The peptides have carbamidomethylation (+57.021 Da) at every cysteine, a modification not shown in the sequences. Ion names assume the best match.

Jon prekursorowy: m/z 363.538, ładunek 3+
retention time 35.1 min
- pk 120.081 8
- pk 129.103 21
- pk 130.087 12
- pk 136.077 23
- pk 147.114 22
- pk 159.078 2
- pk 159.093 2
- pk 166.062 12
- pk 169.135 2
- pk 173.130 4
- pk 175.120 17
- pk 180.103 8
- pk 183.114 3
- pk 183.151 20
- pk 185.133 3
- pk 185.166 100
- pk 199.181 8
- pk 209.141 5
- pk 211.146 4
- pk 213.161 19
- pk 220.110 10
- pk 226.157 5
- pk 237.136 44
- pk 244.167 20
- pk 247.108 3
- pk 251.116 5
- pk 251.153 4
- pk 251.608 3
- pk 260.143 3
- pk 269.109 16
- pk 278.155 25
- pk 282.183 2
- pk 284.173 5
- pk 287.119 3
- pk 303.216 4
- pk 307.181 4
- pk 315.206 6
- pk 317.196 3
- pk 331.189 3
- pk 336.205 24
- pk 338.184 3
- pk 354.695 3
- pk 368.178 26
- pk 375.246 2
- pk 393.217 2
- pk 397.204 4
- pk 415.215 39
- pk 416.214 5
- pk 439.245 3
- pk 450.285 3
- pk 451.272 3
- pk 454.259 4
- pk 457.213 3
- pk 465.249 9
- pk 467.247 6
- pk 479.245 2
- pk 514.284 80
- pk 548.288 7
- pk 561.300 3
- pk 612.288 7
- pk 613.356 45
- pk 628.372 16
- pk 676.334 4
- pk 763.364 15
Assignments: 175.12 (y1), 303.22 (y2), 561.30 (y4), 676.33 (y5), 763.36 (y6), 213.16 (b2), 185.17 (a2)
Match: VLISDEEKR (99%)
Modifications: none; Share of listed intensity explained: 21%; Backbone bonds with an ion: 6 of 8; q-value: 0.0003; Measured neutral mass: 1087.592 Da

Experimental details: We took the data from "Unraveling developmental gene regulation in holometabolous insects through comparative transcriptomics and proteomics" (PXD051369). The sample analysed here came from Bombyx mori. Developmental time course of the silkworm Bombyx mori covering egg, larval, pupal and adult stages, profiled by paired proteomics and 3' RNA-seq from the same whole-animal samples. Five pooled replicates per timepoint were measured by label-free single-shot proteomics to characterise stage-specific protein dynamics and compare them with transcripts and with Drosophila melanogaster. Sample conditions: material: whole animal; time: egg, freshly laid (white); stage: egg. Proteolysis: trypsin. Instrument: Orbitrap Exploris 480 (fragmentation by HCD).